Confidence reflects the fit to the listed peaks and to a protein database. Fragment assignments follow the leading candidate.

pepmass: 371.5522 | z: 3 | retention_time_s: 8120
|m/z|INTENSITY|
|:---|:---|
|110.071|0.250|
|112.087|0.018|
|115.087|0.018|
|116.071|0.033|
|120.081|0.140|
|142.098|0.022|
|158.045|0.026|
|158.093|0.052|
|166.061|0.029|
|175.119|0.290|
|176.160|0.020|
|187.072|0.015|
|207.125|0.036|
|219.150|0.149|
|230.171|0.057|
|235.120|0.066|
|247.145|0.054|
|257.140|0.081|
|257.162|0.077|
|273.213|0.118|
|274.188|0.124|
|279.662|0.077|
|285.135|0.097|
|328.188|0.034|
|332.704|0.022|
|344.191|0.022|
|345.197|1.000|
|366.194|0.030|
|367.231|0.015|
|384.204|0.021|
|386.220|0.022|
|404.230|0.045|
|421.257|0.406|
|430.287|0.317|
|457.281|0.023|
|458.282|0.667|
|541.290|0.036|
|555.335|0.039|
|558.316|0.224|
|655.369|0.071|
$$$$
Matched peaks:
- 175.12: y1 +R
- 274.19: y2 +V
- 421.26: y3 +F
- 558.32: y4 +H
- 279.66: y4 2+
- 655.37: y5 +P
- 328.19: y5 2+
- 345.20: b1 +[TMT6plex]-D
- 458.28: b2 +L
- 555.34: b3 +P
- 158.09: y1-NH3
- 257.16: y2-NH3
- 404.23: y3-NH3
- 541.29: y4-NH3
- 430.29: a2
- 207.13: internal PH-CO
- 219.15: internal FV-CO
- 235.12: internal PH
- 247.15: internal FV
- 257.14: internal HF-CO
- 285.14: internal HF
- 384.20: internal HFV
- 110.07: imm. H
- 112.09: imm. R-NH3
- 120.08: imm. F
- 230.17: cleaved tag
Shortlist:
1. [TMT6plex]-DLPHFVR	very strong
PTMs: a TMT 6/10/11-plex tag on the N-terminus | Calculated mass: 1111.6341 Da | Precursor mass error: +0.6 ppm | Source protein: Polyribonucleotide 5'-hydroxyl-kinase Clp1 (Clp1, Q99LI9) | Position in protein: 269-275 | Observed mass: 1111.635 Da

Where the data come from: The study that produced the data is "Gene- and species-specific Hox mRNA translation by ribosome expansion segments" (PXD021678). The biological source of the sample is Mus musculus. Sample details: strain: C3H/10T1/2; material: cell lysate; extract: 4xS1m aptamer RNA pulldown, RNase A eluate. The digestion used trypsin. The measurements used LTQ Orbitrap Elite as the mass spectrometer and HCD for fragmentation.